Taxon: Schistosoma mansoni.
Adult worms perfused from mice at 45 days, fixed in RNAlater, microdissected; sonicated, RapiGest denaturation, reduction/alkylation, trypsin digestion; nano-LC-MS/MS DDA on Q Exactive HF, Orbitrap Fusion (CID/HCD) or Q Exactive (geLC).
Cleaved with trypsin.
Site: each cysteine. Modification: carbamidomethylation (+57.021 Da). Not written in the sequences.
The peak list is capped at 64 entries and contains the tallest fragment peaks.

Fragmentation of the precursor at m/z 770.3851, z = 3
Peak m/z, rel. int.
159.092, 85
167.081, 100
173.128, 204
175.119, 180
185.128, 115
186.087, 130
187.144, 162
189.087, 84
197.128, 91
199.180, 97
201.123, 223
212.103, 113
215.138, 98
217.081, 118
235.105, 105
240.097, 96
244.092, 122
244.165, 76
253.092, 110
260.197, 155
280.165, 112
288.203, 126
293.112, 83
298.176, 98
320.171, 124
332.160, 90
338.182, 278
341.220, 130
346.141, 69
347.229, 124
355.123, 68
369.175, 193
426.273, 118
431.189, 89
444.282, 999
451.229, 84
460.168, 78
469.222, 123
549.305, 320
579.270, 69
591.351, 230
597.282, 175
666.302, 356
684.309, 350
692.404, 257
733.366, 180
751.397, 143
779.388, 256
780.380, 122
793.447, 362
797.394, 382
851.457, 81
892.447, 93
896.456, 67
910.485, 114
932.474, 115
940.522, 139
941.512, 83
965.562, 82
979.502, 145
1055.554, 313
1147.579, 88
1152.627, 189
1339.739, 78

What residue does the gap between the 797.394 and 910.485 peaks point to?
The two peaks differ by 113.091; this matches leucine or isoleucine (L/I), residue mass 113.084.

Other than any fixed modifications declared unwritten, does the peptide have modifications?
None to report.

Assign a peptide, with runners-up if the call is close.
LSHMQSILSEQDFTTFPSLK (0.99)

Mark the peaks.
173.128,a2
189.087,internal SE-CO
201.123,b2
217.081,internal SE
244.092,internal QD
260.197,y2
280.165,internal PSL-H2O
298.176,internal PSL
320.171,b3-H2O
332.160,internal FPS
338.182,b3
347.229,y3
426.273,y4-H2O
444.282,y4
460.168,internal SEQD
469.222,b4
579.270,b5-H2O
591.351,y5
597.282,b5
666.302,b6-H2O
684.309,b6
692.404,y6
779.388,b7-H2O
780.380,b7-NH3
793.447,y7
797.394,b7
910.485,b8
940.522,y8
979.502,b9-H2O
1055.554,y9

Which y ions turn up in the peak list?
y2, y3, y4, y5, y6, y7, y8 and y9.

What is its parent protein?
Eh domain containing/past-1-related (A0A3Q0KCZ7), residues 350 to 369.

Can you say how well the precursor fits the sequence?
With a calculated m/z of 770.3876, the error comes to -3.2 ppm.